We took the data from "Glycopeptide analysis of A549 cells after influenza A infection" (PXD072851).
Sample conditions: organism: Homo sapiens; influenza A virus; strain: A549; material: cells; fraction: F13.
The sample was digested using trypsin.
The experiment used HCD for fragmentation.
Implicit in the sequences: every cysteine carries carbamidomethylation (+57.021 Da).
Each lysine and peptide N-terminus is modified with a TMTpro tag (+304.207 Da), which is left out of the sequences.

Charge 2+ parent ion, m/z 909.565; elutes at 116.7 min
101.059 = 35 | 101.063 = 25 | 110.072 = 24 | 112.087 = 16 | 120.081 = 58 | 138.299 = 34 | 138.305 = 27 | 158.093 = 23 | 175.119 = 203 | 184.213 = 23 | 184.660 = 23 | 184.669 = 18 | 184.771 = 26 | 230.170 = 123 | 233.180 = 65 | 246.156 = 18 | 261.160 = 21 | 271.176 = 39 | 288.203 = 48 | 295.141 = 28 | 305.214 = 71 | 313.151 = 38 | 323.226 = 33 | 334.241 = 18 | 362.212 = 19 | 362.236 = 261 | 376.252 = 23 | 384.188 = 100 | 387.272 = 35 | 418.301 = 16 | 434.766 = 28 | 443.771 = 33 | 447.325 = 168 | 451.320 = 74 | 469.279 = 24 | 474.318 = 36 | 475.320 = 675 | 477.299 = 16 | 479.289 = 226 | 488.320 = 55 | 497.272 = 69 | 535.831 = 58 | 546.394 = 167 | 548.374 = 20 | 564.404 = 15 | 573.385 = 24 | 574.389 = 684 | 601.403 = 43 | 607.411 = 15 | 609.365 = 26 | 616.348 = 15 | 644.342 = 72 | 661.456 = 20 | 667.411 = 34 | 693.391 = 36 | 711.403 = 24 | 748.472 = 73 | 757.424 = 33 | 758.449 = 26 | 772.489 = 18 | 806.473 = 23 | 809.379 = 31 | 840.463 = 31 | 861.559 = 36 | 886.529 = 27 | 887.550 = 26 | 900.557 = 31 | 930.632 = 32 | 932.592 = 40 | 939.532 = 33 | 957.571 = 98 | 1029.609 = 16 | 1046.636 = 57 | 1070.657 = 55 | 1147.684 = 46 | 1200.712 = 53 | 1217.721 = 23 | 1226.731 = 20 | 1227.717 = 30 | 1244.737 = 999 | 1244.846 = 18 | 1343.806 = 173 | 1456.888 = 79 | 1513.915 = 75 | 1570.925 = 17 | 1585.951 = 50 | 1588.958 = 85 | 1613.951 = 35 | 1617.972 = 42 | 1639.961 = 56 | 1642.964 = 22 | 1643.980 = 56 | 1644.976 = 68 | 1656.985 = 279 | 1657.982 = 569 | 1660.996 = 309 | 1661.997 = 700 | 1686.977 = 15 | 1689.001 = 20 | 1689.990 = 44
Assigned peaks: 175.12: y1 +R, 288.20: y2 +L, 387.27: y3 +V, 488.32: y4 +T, 601.40: y5 +I, 748.47: y6 +F, 861.56: y7 +I, 932.59: y8 +A, 1046.64: y9 +N, 1147.68: y10 +T, 1244.74: y11 +P, 1343.81: y12 +V, 1456.89: y13 +L, 362.24: b1 +G, 475.32: b2 +L, 574.39: b3 +V, 772.49: b5 +PT, 886.53: b6 +N, 957.57: b7 +A, 1070.66: b8 +I, 1217.72: b9 +F, 158.09: y1-NH3, 271.18: y2-NH3, 1029.61: y9-NH3, 1226.73: y11-H2O, 1227.72: y11-NH3, 334.24: a1, 447.33: a2, 546.39: a3, 900.56: p-H2O++, 261.16: int(IF), 295.14: int(PTN-H2O), 313.15: int(PTN), 384.19: int(PTNA), 497.27: int(PTNAI), 644.34: int(PTNAIF), 112.09: imm R-NH3, 120.08: imm F, 305.21: tag ion
Assignment: GLVPTNAIFITVLR
Reliability: 99%
Modifications: only the fixed ones
Elemental formula: C79[13C]7H145N19[15N]2O21
Intensity explained: 54%
Backbone bonds with an ion: 13 of 13
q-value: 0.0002
Protein match: Galactosylceramide sulfotransferase (GAL3ST1, Q99999)
Location: 151-164
Order not fixed by the main ion series: none